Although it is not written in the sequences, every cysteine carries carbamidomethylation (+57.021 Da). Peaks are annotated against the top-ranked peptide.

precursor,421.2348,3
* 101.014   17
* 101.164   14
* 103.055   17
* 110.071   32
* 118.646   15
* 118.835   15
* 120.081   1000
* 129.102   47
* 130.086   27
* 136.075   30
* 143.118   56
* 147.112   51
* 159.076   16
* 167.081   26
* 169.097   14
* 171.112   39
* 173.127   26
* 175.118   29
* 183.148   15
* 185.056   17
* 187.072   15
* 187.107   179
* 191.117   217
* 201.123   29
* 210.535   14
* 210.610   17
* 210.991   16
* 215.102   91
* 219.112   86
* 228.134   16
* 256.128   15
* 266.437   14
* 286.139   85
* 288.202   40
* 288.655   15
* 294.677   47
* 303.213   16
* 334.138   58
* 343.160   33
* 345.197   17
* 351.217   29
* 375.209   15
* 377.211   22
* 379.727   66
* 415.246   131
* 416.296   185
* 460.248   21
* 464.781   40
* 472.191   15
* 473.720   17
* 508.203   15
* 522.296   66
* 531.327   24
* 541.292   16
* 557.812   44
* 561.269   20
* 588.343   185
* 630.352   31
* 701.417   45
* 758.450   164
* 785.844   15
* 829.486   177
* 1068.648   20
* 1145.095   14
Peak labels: 120.081 [immonium F]; 129.102 [y1-H2O]; 130.086 [y1-NH3]; 143.118 [VA-CO internal]; 147.112 [y1]; 159.076 [AD-CO internal]; 171.112 [VA internal]; 187.072 [AD internal]; 187.107 [DV-CO internal]; 191.117 [a2]; 215.102 [DV internal]; 219.112 [b2]; 228.134 [VAG internal]; 286.139 [ADV internal]; 294.677 [y5 2+]; 303.213 [y2]; 334.138 [b3]; 343.160 [DVAG internal]; 351.217 [y6 2+]; 379.727 [y7 2+]; 415.246 [y8 2+]; 416.296 [y3]; 464.781 [y9 2+]; 522.296 [y10 2+]; 531.327 [y4]; 557.812 [y11 2+]; 561.269 [b6]; 588.343 [y5]; 758.450 [y7]; 829.486 [y8]
Peptide call: FADVAGLGDIRK
Confidence: near certain
Elemental formula: C56H92N16O17; Calculated mass: 1260.6826 Da; Mass error: -0.1 ppm; Backbone bonds with an ion: 11 of 11; Measured neutral mass: 1260.683 Da

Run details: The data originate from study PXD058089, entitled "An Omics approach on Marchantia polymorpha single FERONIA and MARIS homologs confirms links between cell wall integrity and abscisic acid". The analysed material came from Marchantia polymorpha. Protease for the digest: trypsin. How were the spectra acquired? On Q Exactive Plus, using HCD.